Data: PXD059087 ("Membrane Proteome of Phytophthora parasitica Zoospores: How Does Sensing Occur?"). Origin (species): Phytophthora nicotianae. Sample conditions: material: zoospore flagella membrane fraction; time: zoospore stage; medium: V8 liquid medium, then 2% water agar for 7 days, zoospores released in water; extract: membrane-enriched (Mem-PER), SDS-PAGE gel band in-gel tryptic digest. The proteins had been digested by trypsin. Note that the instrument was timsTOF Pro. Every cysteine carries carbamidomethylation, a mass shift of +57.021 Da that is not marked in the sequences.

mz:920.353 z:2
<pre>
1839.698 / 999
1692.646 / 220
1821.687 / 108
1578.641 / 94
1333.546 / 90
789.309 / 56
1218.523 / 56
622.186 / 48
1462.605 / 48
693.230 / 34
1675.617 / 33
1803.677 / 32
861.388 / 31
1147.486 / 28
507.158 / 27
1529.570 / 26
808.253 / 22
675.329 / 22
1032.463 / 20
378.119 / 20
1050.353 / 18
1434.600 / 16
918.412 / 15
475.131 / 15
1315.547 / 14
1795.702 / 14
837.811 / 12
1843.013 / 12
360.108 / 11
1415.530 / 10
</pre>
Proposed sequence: YFNIHDAGNDADEDDE
Est. probability: 99%
Competing matches: -
PTMs: none | Share of listed intensity explained: 88% | Backbone bonds with an ion: 13 of 15 | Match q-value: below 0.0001 | Neutral mass: 1838.691 Da | Residues whose order the peaks leave open: Y1-F2, I4-H5
Ions assigned: y3-H2O 360.108, y3 378.119, internal DEDD 475.131, y4 507.158, y5 622.186, b5 675.329, y6 693.230, b14++ 789.309, y7 808.253, b15-H2O++ 837.811, b7 861.388, b8 918.412, b9 1032.463, y10 1050.353, b10 1147.486, b11 1218.523, b12-H2O 1315.547, b12 1333.546, y13 1415.530, a13 1434.600, b13 1462.605, y14 1529.570, b15-NH3 1675.617, b15 1692.646, prec 1839.698